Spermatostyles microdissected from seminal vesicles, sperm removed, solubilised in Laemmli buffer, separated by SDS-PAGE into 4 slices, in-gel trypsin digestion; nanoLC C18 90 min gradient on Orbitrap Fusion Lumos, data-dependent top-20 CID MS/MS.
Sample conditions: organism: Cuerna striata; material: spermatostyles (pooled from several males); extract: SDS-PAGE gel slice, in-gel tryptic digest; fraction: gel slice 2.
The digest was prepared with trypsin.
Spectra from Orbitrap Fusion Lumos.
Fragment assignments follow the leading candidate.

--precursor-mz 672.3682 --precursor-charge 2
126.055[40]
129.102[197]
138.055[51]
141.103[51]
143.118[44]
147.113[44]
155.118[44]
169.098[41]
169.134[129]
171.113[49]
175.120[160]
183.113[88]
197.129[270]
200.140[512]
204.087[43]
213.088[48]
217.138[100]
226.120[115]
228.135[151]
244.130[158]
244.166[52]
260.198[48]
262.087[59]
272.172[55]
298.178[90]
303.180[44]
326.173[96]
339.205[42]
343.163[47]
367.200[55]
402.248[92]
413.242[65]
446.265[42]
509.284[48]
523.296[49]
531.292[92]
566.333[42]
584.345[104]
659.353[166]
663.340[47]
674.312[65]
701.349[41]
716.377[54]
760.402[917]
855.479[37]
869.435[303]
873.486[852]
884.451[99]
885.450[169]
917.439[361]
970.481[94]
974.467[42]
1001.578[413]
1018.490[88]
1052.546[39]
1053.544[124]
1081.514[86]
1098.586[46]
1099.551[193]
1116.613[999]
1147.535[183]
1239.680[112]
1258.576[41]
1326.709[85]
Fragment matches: 175.120 (y1), 303.180 (y2), 402.248 (y3), 531.292 (y4), 659.353 (y5), 760.402 (y6), 873.486 (y7), 1001.578 (y8), 1116.613 (y9), 228.135 (b2), 343.163 (b3), 584.345 (b5), 855.479 (y7-H2O), 1098.586 (y9-H2O), 566.333 (b5-H2O), 200.140 (a2), 244.130 (internal DK)
Peptide matches:
1. NIDKLTQEVQR (near certain)
Mods: none | Elemental formula: C56H98N18O20 | Calculated monoisotopic mass: 1342.7205 Da | Bond coverage: 9 of 10 | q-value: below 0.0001 | Measured neutral mass: 1342.722 Da